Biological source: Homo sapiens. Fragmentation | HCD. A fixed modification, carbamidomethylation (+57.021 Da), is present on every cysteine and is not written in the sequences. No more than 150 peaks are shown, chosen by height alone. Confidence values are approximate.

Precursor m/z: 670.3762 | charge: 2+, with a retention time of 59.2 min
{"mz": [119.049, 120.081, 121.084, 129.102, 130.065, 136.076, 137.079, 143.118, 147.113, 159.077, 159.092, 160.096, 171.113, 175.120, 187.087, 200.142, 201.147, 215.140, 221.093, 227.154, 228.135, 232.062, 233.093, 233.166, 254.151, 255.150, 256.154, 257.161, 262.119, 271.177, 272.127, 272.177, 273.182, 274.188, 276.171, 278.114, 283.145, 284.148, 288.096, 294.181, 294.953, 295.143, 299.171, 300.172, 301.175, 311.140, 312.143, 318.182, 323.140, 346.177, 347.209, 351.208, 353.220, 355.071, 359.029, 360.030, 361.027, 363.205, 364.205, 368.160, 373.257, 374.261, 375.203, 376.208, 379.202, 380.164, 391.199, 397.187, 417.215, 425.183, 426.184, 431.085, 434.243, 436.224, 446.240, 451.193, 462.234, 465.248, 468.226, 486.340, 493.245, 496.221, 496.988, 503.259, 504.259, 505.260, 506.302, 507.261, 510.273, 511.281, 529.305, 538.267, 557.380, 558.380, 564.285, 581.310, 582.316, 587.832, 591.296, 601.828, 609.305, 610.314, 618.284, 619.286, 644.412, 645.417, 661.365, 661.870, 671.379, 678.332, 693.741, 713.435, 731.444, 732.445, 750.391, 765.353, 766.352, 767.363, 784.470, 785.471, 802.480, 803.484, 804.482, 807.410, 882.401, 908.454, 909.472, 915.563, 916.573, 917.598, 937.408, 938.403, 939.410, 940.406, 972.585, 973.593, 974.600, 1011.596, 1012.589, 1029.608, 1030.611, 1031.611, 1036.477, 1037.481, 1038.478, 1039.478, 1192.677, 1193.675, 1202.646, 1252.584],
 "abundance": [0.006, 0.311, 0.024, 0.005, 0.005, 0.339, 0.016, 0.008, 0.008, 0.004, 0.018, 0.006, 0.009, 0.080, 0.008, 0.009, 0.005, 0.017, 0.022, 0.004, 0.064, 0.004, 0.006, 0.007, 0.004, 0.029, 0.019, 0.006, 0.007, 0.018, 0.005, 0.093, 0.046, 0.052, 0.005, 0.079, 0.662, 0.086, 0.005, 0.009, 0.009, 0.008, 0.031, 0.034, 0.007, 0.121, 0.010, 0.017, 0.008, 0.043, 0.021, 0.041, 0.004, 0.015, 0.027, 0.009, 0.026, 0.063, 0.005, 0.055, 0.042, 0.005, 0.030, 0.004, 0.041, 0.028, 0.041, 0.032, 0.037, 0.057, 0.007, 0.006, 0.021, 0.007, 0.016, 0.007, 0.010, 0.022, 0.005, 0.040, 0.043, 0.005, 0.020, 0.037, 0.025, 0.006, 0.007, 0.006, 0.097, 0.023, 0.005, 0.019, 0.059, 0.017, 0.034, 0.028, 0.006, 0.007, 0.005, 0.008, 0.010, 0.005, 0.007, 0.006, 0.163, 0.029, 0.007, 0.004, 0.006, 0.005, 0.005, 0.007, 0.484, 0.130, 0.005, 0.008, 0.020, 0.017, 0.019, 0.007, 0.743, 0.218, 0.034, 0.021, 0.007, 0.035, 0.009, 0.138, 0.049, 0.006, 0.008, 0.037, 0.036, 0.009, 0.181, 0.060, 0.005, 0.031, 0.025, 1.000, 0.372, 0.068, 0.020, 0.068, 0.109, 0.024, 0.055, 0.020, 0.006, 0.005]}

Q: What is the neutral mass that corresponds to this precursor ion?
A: 1338.738 Da; that is (m/z − 1.00728) times 2.

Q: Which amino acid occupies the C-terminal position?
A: R (arginine).

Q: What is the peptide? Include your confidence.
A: FYGGLASSALVVR (high)

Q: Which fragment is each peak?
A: [(175.120, "y1"), (274.188, "y2"), (373.257, "y3"), (486.340, "y4"), (557.380, "y5"), (644.412, "y6"), (731.444, "y7"), (802.480, "y8"), (915.563, "y9"), (972.585, "y10"), (1029.608, "y11"), (1192.677, "y12"), (311.140, "b2"), (368.160, "b3"), (425.183, "b4"), (538.267, "b5"), (609.305, "b6"), (257.161, "y2-NH3"), (713.435, "y7-H2O"), (784.470, "y8-H2O"), (1011.596, "y11-H2O"), (506.302, "y11-H2O^2"), (587.832, "y12-H2O^2"), (591.296, "b6-H2O"), (678.332, "b7-H2O"), (765.353, "b8-H2O"), (283.145, "a2"), (397.187, "a4"), (510.273, "a5"), (581.310, "a6"), (661.365, "precursor-H2O^2"), (143.118, "internal-GL-CO"), (159.077, "internal-AS"), (171.113, "internal-GL"), (221.093, "internal-YG"), (228.135, "internal-GGL"), (278.114, "internal-YGG"), (299.171, "internal-GGLA"), (391.199, "internal-YGGL"), (120.081, "immonium F"), (136.076, "immonium Y"), (121.084, "immonium F isotope"), (137.079, "immonium Y isotope"), (284.148, "a2 isotope"), (312.143, "b2 isotope"), (374.261, "y3 isotope"), (426.184, "b4 isotope"), (511.281, "a5 isotope"), (558.380, "y5 isotope"), (582.316, "a6 isotope"), (610.314, "b6 isotope"), (645.417, "y6 isotope"), (661.870, "precursor-H2O^2 isotope"), (732.445, "y7 isotope"), (785.471, "y8-H2O isotope"), (803.484, "y8 isotope"), (804.482, "y8 2nd isotope"), (916.573, "y9 isotope"), (973.593, "y10 isotope"), (974.600, "y10 2nd isotope"), (1030.611, "y11 isotope"), (1031.611, "y11 2nd isotope"), (1193.675, "y12 isotope")]

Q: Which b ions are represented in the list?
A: b2, b3, b4, b5 and b6.

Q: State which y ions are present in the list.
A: y1, y2, y3, y4, y5, y6, y7, y8, y9, y10, y11 and y12.